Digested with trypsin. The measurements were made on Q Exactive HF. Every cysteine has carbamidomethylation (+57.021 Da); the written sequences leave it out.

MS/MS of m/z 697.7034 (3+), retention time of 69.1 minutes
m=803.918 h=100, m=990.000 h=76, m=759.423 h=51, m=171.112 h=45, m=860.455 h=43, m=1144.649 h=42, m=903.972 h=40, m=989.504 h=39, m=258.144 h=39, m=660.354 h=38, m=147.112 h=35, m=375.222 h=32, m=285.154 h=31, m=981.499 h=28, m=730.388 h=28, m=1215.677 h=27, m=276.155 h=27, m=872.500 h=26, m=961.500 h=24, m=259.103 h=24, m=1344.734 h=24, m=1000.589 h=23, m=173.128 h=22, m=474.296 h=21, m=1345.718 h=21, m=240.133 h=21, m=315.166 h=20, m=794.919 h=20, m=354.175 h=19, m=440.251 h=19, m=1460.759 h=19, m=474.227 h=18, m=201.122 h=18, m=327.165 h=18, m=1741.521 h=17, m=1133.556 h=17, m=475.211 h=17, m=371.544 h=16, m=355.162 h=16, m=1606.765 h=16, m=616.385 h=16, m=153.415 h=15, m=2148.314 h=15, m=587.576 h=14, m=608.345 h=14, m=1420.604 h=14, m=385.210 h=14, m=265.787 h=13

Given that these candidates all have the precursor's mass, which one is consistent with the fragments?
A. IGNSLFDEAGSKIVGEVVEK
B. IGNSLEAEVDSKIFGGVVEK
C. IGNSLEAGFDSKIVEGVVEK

A; IGNSLFDEAGSKIVGEVVEK.

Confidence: 0.99
Peak identities: 147.112 = y1, 171.112 = b2, 173.128 = internal SL-CO, 201.122 = internal SL, 258.144 = y2-H2O, 259.103 = internal GNS, 276.155 = y2, 285.154 = b3, 315.166 = internal NSL, 354.175 = b4-H2O, 355.162 = b4-NH3, 375.222 = y3, 474.296 = y4, 608.345 = y12^2, 660.354 = y6, 730.388 = y14^2, 759.423 = y7, 794.919 = y15-H2O^2, 803.918 = y15^2, 860.455 = y16^2, 872.500 = y8, 903.972 = y17^2, 989.504 = y19^2, 990.000 = y19^2 isotope, 1000.589 = y9, 1144.649 = y11, 1215.677 = y12, 1344.734 = y13